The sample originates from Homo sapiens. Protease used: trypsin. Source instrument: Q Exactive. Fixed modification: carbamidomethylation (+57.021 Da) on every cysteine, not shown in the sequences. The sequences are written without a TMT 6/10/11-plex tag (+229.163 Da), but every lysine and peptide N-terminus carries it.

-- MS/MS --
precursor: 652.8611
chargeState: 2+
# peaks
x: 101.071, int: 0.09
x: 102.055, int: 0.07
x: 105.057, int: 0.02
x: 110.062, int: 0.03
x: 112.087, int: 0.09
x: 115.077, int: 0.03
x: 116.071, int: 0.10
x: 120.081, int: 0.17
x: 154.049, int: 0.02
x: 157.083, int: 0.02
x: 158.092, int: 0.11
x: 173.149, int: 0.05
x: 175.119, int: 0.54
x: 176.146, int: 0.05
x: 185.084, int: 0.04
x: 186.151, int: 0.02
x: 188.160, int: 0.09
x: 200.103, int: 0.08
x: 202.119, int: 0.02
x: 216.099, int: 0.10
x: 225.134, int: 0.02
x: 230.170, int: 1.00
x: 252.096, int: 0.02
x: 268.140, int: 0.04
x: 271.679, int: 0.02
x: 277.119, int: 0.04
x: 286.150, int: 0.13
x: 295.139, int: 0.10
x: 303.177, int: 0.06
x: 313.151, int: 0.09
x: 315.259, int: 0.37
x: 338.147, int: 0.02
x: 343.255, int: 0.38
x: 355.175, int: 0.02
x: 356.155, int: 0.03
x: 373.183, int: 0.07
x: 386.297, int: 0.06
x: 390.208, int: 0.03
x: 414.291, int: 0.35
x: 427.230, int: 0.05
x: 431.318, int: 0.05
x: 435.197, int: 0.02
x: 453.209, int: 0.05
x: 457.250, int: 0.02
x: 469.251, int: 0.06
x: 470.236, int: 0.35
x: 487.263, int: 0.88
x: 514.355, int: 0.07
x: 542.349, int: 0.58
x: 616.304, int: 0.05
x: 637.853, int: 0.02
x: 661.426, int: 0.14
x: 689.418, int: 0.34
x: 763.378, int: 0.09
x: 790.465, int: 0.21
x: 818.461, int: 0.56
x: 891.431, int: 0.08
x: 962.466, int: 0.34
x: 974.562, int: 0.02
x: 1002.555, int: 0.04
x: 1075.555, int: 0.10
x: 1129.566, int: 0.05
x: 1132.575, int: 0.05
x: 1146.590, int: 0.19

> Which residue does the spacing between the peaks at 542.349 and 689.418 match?
Subtraction gives 147.069, which matches the residue mass of phenylalanine (F) (147.068).

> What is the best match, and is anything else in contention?
LAQFEPSQR
P(correct): 99%
Runners-up: nothing close

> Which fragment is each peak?
- Imm-Q, 101.071
- Imm-E, 102.055
- Imm-R-NH3, 112.087
- Imm-F, 120.081
- y_1-NH3+, 158.092
- y_1+, 175.119
- internal AQ, 200.103
- internal SQ, 216.099
- intact tag, 230.170
- internal FE, 277.119
- y_2-NH3+, 286.150
- internal PSQ-H2O, 295.139
- y_2+, 303.177
- internal PSQ, 313.151
- a_1+, 315.259
- b_1+, 343.255
- y_3-NH3+, 373.183
- a_2+, 386.297
- y_3+, 390.208
- b_2+, 414.291
- y_4-H2O+, 469.251
- y_4-NH3+, 470.236
- y_4+, 487.263
- a_3+, 514.355
- b_3+, 542.349
- y_5+, 616.304
- a_4+, 661.426
- b_4+, 689.418
- y_6+, 763.378
- a_5+, 790.465
- b_5+, 818.461
- y_7+, 891.431
- y_8+, 962.466

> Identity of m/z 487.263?
m/z 487.263 is assigned as y_4+, that is, the last 4 residues (PSQR), charge 1+.